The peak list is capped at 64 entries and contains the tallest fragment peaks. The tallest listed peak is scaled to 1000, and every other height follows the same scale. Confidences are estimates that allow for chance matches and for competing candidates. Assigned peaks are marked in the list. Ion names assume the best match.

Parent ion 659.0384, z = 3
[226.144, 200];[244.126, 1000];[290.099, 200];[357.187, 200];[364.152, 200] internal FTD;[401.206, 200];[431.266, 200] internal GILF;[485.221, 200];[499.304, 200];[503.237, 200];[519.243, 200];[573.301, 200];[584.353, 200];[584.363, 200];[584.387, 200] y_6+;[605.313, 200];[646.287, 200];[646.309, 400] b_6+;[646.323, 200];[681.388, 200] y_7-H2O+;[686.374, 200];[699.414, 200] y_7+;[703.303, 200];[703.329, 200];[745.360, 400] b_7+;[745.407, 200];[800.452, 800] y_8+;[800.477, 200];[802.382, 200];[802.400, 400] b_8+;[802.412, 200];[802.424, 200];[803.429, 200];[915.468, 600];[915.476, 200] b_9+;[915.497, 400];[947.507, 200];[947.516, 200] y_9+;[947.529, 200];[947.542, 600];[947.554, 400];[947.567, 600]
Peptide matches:
* WAM[Oxidation]AAVVGILFTDAVGLPK, good, 90%
Formula: C93H147N21O24S; Monoisotopic mass: 1974.0649 Da; Precursor error: +14.4 ppm; Intensity explained: 28%; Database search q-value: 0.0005; Taxon: Chlamydomonas reinhardtii; Neutral mass: 1974.093 Da; Order taken from the database: W1-V6, A14-K19

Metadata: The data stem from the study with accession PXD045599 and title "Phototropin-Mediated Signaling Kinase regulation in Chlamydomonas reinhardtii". The sample analysed here came from Chlamydomonas reinhardtii. Peptides were produced with trypsin as the protease. MS instrument: TripleTOF 5600.